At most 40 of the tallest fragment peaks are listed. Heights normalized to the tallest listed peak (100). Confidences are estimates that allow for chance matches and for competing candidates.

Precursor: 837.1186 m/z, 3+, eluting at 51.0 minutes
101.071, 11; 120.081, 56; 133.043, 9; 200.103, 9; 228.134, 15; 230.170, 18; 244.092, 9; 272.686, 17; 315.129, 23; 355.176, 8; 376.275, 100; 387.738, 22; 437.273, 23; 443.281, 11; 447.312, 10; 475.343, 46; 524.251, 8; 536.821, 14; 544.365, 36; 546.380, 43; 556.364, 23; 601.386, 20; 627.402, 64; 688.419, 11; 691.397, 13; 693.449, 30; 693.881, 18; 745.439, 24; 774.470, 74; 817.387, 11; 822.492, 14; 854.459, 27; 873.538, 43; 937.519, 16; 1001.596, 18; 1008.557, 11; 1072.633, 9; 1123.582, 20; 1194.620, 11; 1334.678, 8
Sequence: [TMT6plex]-AAALAFVQADQADADEFAVK[TMT6plex] (99%)
Mods: a TMT 6/10/11-plex tag on the N-terminus and a TMT 6/10/11-plex tag on K20; Chemical formula: C107[13C]8H179N25[15N]2O35; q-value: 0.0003; Order not shown by the fragments: A1-A3, D10-Q11
Ion assignments: Q immonium at 101.071 | F immonium at 120.081 | int. QA at 200.103 | int. VQ at 228.134 | whole tag at 230.170 | int. DQ at 244.092 | int. QAD at 315.129 | y1 at 376.275 | b3 at 443.281 | y2 at 475.343 | y3 at 546.380 | b4 at 556.364 | b5 at 627.402 | y4 at 693.449 | b6 at 774.470 | y5 at 822.492 | b7 at 873.538 | y6 at 937.519 | b8 at 1001.596 | y7 at 1008.557 | b9 at 1072.633 | y8 at 1123.582 | y9 at 1194.620

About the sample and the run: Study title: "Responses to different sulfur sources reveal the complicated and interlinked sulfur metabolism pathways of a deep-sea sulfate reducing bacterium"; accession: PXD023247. Taxonomy: Oceanidesulfovibrio marinus. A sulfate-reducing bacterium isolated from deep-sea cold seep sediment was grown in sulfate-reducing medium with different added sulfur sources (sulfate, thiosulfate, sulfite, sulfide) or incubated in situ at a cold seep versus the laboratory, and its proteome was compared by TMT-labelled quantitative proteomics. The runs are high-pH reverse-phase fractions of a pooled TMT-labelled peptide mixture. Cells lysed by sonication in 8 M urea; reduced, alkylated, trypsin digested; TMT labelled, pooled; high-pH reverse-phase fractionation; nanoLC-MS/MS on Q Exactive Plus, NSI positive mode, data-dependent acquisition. The sample: run type: fraction series; strain: CS1; material: cells. Cleavage enzyme: trypsin. The spectra come from Q Exactive Plus, and fragmentation was by HCD.